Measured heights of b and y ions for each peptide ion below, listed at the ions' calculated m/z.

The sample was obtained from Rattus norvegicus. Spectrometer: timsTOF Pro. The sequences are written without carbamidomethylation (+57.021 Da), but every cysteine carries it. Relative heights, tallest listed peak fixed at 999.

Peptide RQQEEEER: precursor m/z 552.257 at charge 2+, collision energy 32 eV
285.167 656 b2
304.162 999 y2
413.226 698 b3
433.204 650 y3
542.268 632 b4
562.247 470 y4
671.311 421 b5
691.289 572 y5
800.353 493 b6
819.348 518 y6
929.396 349 b7
947.406 259 y7

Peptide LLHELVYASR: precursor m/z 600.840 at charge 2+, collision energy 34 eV
364.234 999 b3
493.277 401 b4
496.251 737 y4
595.320 156 y5
705.429 164 b6
708.404 221 y6
837.446 565 y7
974.505 410 y8

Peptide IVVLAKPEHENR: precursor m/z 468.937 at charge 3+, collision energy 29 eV
213.160 572 b2
289.162 160 y2
312.228 648 b3
391.183 488 y6(2+)
547.291 427 y9(2+)
555.263 404 y4
596.825 999 y10(2+)
781.359 511 y6
980.491 961 y8
1093.575 366 y9

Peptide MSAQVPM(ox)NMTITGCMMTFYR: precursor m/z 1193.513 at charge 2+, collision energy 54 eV
418.175 715 b4
517.244 666 b5
586.298 703 y4
1006.415 999 b9
1065.431 247 y8
1166.479 247 y9

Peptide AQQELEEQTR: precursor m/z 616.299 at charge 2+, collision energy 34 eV
200.103 64 b2
276.167 54 y2
328.162 168 b3
404.225 294 y3
457.204 190 b4
533.268 604 y4
570.288 144 b5
662.310 677 y5
699.331 40 b6
775.394 999 y6
828.373 48 b7
904.437 737 y7
956.432 53 b8
1032.496 849 y8
1160.554 53 y9

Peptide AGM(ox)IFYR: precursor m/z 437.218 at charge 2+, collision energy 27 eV
338.182 999 y2
485.251 652 y3
536.254 336 b5
598.335 601 y4
802.392 398 y6

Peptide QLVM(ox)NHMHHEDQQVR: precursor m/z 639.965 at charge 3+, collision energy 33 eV
456.220 954 y7(2+)
524.750 936 y8(2+)
530.305 810 y4
572.761 630 b9(2+)
658.799 756 y10(2+)
715.821 999 y11(2+)
774.374 99 y6
789.338 846 y12(2+)
838.873 486 y13(2+)
870.396 396 b7
911.433 594 y7
1007.455 387 b8

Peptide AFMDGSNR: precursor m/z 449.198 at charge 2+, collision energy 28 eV
219.113 33 b2
289.162 144 y2
350.153 32 b3
376.194 35 y3
433.215 427 y4
465.180 42 b4
548.242 690 y5
679.283 999 y6
826.351 49 y7

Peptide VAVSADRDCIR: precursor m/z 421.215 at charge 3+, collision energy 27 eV
360.185 190 y5(2+)
448.234 152 y3
453.217 206 y7(2+)
496.733 356 y8(2+)
546.267 999 y9(2+)
563.261 182 y4
581.785 400 y10(2+)
992.458 218 y8

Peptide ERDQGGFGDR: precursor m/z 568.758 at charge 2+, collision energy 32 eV
347.167 371 y3
401.178 512 b3
551.257 256 y5
586.258 147 b5
608.279 999 y6
643.279 250 b6
736.337 768 y7
790.348 679 b7
847.369 154 b8
851.364 711 y8
962.396 423 b9

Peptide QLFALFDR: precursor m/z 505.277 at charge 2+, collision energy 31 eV
290.146 541 y2
389.218 958 b3
437.214 489 y3
460.255 801 b4
550.298 864 y4
621.336 999 y5
768.404 968 y6
881.488 114 y7

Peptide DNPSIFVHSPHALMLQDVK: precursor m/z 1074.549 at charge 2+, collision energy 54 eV
489.267 102 y4
527.246 954 b5
602.351 999 y5
674.314 295 b6
733.391 693 y6
773.383 749 b7
997.474 624 b9
1231.585 102 b11

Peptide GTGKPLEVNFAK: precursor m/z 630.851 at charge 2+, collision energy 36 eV
479.261 999 y4
554.330 253 b6
578.330 316 y5
707.372 797 y6
896.484 354 b9
917.509 936 y8
1043.552 847 b10
1114.589 557 b11